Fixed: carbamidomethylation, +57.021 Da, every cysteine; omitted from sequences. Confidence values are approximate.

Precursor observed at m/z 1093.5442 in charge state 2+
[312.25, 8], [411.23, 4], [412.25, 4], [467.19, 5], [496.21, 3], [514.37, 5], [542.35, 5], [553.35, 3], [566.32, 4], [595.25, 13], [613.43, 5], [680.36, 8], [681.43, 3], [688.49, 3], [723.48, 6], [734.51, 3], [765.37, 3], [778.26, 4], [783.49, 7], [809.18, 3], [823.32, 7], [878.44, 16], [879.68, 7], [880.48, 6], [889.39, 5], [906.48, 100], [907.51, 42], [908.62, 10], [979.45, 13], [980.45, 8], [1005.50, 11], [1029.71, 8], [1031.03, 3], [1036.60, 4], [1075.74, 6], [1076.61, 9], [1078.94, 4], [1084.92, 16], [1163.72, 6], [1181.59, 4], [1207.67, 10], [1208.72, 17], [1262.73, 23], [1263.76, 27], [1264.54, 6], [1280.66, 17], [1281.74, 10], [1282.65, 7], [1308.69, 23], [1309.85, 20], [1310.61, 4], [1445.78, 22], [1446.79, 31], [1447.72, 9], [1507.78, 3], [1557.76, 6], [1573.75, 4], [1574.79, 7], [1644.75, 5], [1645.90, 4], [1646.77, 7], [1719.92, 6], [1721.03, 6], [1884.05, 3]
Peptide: DLTVLAQHTDSVPENVYER [99%]
Modified residues: none; Calculated mass: 2185.0651 Da; Intensity explained: 68%; Bonds covered: 10 of 18; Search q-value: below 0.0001; Order taken from the database: D1-L5, D10-S11, P13-E14, Y17-R19
Assigned peaks:
312.25	b3-H2O
411.23	b4-H2O
467.19	y3
514.37	a5
542.35	b5
566.32	y4
595.25	b6-H2O
613.43	b6
680.36	y5
681.43	y5 M+1
878.44	b8
889.39	y7-NH3
906.48	y7
907.51	y7 M+1
979.45	b9
980.45	b9 M+1
1005.50	y8
1076.61	b10-H2O
1163.72	b11-H2O
1181.59	b11
1207.67	y10
1262.73	b12-H2O
1263.76	b12-NH3
1280.66	b12
1281.74	b12 M+1
1308.69	y11
1309.85	y11 M+1
1445.78	y12
1573.75	y13
1644.75	y14
1645.90	y14 M+1
1719.92	b16
1721.03	b16 M+1

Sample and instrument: Source organism: Cutibacterium granulosum DSM 20700. Digested with trypsin. Spectra from Orbitrap Fusion Lumos, fragmentation method CID. MS2 resolution: low (0.5 m/z tolerance).